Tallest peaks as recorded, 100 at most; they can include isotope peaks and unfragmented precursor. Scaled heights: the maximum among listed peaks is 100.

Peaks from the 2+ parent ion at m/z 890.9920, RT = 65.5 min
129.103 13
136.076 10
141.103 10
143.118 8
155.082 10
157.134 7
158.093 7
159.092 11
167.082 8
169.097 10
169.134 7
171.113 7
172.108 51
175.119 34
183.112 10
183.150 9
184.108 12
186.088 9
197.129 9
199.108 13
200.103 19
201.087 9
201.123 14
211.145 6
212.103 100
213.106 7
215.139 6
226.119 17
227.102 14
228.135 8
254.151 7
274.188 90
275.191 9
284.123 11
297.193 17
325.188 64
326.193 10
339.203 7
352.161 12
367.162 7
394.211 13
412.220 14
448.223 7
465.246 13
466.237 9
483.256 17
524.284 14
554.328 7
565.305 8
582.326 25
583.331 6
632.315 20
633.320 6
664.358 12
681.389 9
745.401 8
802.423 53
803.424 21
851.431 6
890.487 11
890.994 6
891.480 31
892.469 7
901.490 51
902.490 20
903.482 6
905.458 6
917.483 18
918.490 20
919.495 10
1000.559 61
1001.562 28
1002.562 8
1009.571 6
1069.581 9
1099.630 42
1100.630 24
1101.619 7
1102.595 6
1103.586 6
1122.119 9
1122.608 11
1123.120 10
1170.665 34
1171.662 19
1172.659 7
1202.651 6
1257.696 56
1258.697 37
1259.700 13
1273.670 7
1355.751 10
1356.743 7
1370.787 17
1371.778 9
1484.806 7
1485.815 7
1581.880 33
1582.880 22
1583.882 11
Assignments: y1+ at 175.119, y2+ at 274.188, y5+ at 632.315, y6+ at 745.401, y7+ at 802.423, y8+ at 901.490, y9+ at 1000.559, y10+ at 1099.630, y11+ at 1170.665, y12+ at 1257.696, y13+ at 1370.787, y15+ at 1581.880, b2+ at 200.103, b5+ at 524.284, y1-NH3+ at 158.093, a2+ at 172.108, precursor++ at 890.994, int. AP-CO at 141.103, int. AV-CO at 143.118, int. AP at 169.097, int. AV at 171.113, int. LS-H2O at 183.112, int. PN-CO at 184.108, int. LS at 201.123, int. PN at 212.103, int. NL at 228.135, int. PNL at 325.188, int. PNLS at 412.220, int. PNLSA at 483.256, int. PNLSAV at 582.326, W immonium at 159.092, int. PN M+1 at 213.106, y2+ M+1 at 275.191, int. PNL M+1 at 326.193, int. PNLSAV M+1 at 583.331, y5+ M+1 at 633.320, y7+ M+1 at 803.424, y8+ M+1 at 902.490, y9+ M+1 at 1001.562, y9+ M+2 at 1002.562, y10+ M+1 at 1100.630, y11+ M+1 at 1171.662, y11+ M+2 at 1172.659, y12+ M+1 at 1258.697, y12+ M+2 at 1259.700, y15+ M+1 at 1582.880, y15+ M+2 at 1583.882
Likeliest peptide: [Carbamidomethyl]-AAPNLSAVVVGLGWDVR
Assignment confidence: 75%
Next best: nothing close
Precursor neutral mass: 1779.969 Da

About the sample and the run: The material is from Streptomyces peucetius subsp. caesius. The protease here was trypsin. Measured on Q Exactive HF (HCD).